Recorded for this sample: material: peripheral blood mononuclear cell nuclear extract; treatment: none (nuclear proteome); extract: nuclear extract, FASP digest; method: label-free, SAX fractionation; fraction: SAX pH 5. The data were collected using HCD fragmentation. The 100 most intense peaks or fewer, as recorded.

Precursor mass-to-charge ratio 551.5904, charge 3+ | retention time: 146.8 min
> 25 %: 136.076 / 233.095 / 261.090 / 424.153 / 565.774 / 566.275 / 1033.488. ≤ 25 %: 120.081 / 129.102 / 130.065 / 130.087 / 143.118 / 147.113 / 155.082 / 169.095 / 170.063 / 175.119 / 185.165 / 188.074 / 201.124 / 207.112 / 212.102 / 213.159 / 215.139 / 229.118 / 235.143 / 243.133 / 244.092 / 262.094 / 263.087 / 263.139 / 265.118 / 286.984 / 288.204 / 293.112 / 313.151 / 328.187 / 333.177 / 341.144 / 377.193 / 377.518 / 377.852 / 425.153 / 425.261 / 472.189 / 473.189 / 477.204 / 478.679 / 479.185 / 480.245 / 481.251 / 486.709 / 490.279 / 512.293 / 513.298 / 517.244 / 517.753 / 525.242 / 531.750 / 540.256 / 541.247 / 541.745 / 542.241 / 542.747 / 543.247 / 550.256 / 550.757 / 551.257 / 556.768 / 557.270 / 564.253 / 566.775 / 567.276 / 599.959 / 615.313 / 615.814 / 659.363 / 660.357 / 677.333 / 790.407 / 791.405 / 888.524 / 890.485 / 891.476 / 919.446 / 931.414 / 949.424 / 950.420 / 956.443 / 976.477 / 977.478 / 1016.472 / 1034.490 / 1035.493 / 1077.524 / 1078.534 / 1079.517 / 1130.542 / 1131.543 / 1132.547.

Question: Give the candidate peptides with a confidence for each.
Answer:
- MEYVPGGEMFSHLR (0.99)

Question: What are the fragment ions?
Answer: 120.081 immonium F, 136.076 immonium Y, 155.082 int. PG, 175.119 y1, 212.102 int. PGG, 233.095 a2, 235.143 int. YV-CO, 244.092 int. GGE, 261.090 b2, 262.094 b2 13C, 263.139 int. YV, 265.118 int. EY-CO, 288.204 y2, 293.112 int. EY, 341.144 int. PGGE, 424.153 b3, 425.153 b3 13C, 425.261 y3, 472.189 int. PGGEM, 512.293 y4, 513.298 y4 13C, 517.244 y9++, 556.768 y10-H2O++, 557.270 y10-H2O++ 13C, 565.774 y10++, 566.275 y10++ 13C, 566.775 y10++ 13C2, 567.276 y10++ 13C3, 615.313 y11++, 615.814 y11++ 13C, 659.363 y5, 790.407 y6, 791.405 y6 13C, 919.446 y7, 976.477 y8, 977.478 y8 13C, 1016.472 y9-NH3, 1033.488 y9, 1034.490 y9 13C, 1035.493 y9 13C2, 1130.542 y10, 1131.543 y10 13C, 1132.547 y10 13C2

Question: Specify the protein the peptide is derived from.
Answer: cAMP-dependent protein kinase catalytic subunit alpha (PRKACA, P17612), residues 121 to 134; it is shared, with other genes numbering 1.

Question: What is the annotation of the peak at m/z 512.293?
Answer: m/z: 512.293 | Ion: y4 | Description: the last 4 residues (SHLR), charge 1+

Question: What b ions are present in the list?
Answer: b2 and b3.